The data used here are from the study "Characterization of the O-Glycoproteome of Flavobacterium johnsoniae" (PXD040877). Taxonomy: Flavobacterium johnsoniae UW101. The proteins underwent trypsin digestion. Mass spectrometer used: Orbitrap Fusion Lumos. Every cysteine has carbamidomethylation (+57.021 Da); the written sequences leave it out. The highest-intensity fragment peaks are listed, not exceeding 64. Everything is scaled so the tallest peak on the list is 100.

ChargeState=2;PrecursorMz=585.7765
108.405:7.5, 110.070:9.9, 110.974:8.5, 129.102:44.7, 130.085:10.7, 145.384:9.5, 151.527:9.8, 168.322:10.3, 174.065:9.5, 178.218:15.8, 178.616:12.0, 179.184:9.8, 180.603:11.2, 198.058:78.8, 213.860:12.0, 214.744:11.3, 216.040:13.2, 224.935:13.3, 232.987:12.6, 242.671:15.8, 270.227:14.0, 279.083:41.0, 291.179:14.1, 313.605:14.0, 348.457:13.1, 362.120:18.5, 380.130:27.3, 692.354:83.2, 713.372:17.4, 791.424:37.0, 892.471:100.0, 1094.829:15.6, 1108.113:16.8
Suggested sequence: MM(ox)TVGGGSSSLK 0.45; M(ox)MTVGGGSSSLK 0.45
Same sequence; the site is what is uncertain.
Protein: Candidate beta-glycosidase Glycoside hydrolase family 3 (Fjoh_3389, A5FEH0)
Peak identities (first sequence):
* 129.102 = y1-H2O
* 130.085 = y1-NH3
* 279.083 = b2
* 362.120 = b3-H2O
* 380.130 = b3
* 692.354 = y8
* 791.424 = y9
* 892.471 = y10